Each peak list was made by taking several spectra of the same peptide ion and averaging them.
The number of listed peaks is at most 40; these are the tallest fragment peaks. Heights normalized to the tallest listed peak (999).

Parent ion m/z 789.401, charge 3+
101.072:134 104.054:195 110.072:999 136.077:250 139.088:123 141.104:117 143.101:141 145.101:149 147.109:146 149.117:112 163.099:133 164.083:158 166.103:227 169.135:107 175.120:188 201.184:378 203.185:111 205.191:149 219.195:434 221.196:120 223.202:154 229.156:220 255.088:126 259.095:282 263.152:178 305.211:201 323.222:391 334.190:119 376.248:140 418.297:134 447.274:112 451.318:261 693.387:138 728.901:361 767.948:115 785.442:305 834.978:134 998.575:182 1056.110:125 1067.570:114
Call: [+304.2054]-IGSGVDYAHLEQVC[+57.0215]GAMVR
Est. probability: 0.60
Close rivals: none in contention
Interpreted peaks:
- y1, 175.120
- b1, 418.297
- b8, 1067.570
- immonium Q, 101.072
- immonium M, 104.054
- immonium H, 110.072
- immonium Y, 136.077
- whole tag, 305.211

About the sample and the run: The biological source of the sample is Escherichia coli. MS2 fragmentation method: HCD.